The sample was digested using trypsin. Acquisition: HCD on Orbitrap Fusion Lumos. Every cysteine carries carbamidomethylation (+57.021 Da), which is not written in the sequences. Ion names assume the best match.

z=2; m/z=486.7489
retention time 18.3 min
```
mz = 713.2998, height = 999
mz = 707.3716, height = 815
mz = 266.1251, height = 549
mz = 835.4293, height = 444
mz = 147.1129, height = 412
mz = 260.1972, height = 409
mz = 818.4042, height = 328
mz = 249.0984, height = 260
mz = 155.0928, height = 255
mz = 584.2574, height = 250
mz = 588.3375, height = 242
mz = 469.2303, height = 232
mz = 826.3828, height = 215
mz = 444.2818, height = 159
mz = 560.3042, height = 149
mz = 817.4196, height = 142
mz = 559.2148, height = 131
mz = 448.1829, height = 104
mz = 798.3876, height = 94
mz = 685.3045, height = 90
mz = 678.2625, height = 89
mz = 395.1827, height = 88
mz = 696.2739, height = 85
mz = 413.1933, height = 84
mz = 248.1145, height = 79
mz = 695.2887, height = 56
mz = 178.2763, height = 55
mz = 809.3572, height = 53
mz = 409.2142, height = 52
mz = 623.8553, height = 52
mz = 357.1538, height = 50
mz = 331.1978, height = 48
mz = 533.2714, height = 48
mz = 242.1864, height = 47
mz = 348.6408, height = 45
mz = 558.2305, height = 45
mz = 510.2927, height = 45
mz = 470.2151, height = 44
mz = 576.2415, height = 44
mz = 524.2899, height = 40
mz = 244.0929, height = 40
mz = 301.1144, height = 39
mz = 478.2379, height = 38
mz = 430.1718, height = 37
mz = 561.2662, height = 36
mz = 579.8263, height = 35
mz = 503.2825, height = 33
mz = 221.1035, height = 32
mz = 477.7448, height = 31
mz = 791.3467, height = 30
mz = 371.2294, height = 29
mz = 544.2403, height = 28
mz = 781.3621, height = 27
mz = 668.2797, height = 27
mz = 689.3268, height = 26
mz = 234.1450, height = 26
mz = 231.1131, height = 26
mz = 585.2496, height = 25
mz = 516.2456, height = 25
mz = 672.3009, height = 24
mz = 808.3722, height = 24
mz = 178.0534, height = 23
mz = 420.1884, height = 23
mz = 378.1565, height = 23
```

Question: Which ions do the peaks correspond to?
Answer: y1 = 147.11, y2 = 260.20, y4 = 503.28, y5 = 560.30, y6 = 707.37, y7 = 835.43, b2 = 266.13, b3 = 413.19, b4 = 470.22, b5 = 584.26, b6 = 713.30, b6^2 = 357.15, b7 = 826.38, y2-18 = 242.19, y3-18 = 371.23, y7-18 = 817.42, y7-17 = 818.40, y7-18^2 = 409.21, b2-18 = 248.11, b2-17 = 249.10, b3-18 = 395.18, b6-18 = 695.29, b6-17 = 696.27, b6-17^2 = 348.64, b7-18 = 808.37, b7-17 = 809.36, a6 = 685.30, a7 = 798.39, precursor-18^2 = 477.74, precursor-17^2 = 478.24, internal-NE = 244.09, internal-GNE = 301.11, internal-FGNE = 448.18

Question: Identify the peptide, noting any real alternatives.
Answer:
  HQFGNEIK | confident
Likely interfering peptide: HEYELNSTPDKK, charge 3, m/z 487.57; its peaks: b3 = 430.17, b4 = 559.21, y5 = 588.34, b5 = 672.30